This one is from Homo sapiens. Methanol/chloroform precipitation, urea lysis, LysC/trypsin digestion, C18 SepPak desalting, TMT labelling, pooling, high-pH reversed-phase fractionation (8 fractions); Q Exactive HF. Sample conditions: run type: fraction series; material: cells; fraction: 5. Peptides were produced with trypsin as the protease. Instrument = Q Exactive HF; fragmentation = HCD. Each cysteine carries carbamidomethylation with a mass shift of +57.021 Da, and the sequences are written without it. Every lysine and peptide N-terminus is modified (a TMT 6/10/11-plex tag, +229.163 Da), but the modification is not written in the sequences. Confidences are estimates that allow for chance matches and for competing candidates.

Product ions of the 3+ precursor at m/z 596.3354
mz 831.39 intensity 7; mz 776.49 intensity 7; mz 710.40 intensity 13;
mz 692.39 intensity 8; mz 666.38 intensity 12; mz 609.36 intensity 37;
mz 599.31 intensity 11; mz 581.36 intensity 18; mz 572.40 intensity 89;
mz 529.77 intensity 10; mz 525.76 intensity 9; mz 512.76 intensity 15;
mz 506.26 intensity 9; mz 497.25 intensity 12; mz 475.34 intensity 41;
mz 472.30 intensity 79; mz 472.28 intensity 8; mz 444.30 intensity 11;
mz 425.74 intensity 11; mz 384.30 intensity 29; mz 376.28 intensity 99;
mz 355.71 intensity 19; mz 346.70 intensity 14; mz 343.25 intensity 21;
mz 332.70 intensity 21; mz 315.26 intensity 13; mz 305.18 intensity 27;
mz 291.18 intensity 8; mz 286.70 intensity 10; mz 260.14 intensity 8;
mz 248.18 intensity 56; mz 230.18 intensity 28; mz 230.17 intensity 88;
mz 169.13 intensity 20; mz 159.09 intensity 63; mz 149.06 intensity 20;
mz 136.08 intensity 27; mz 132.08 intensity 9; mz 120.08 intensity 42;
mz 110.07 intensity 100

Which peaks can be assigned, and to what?
376.28 y1+, 475.34 y2+, 572.40 y3+, 286.70 y3++, 776.49 y5+, 343.25 b1+, 472.30 b2+, 609.36 b3+, 305.18 b3++, 710.40 b4+, 355.71 b4++, 506.26 b6++, 692.39 b4-H2O+, 346.70 b4-H2O++, 497.25 b6-H2O++, 525.76 b7-H2O++, 315.26 a1+, 444.30 a2+, 581.36 a3+, 110.07 Imm-H, 120.08 Imm-F, 159.09 Imm-W, 230.17 cleaved tag

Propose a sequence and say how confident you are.
- IEHTWDGFPVK - confident, 99%

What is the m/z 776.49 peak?
The identity of the m/z 776.49 peak is y5+: the last 5 residues (GFPVK), charge 1+.

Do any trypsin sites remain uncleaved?
The peptide contains none.

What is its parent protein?
UPF0462 protein C4orf33 (C4orf33, Q8N1A6), residues 5 to 15.

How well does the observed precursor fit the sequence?
The mass error is +1.4 ppm, as the calculated m/z is 596.3346.